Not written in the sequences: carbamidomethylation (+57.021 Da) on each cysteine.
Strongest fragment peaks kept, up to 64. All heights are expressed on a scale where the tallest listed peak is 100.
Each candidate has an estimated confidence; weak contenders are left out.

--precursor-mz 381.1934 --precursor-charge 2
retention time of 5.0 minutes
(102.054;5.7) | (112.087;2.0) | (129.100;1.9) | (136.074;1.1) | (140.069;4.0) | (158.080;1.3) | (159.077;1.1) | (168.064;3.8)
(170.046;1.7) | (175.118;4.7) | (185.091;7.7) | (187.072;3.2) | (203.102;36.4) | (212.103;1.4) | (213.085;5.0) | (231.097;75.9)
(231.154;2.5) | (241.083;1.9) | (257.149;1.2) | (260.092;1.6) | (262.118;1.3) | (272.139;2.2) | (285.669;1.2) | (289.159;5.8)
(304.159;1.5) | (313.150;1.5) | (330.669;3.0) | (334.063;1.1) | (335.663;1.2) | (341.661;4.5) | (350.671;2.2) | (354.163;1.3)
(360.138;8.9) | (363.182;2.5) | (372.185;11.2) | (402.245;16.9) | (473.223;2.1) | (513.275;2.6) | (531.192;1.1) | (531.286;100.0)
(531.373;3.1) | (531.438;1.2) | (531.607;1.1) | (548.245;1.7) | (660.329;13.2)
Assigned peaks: 531.286 [y5], 231.097 [b2], 203.102 [a2], 402.245 [y4], 660.329 [y6], 372.185 [parent-H2O 2+], 360.138 [b3], 102.054 [imm E], 213.085 [b2-H2O], 175.118 [y1], 330.669 [y6 2+], 513.275 [y5-H2O], 112.087 [imm R-NH3]
Call: TEEAVGR
Confidence: near certain
Matched intensity: 80%; Cleavages seen: 4 of 6; From protein: Serine/threonine-protein phosphatase 6 regulatory subunit 2 (PPP6R2, O75170)

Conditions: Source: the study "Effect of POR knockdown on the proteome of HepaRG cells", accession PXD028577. Derived from Homo sapiens. Conditions of this sample: strain: HepaRG; material: differentiated HepaRG cells; genotype: vector control. Proteins were subjected to digestion with trypsin. For these measurements the instrument was 6550 iFunnel Q-TOF LC/MS.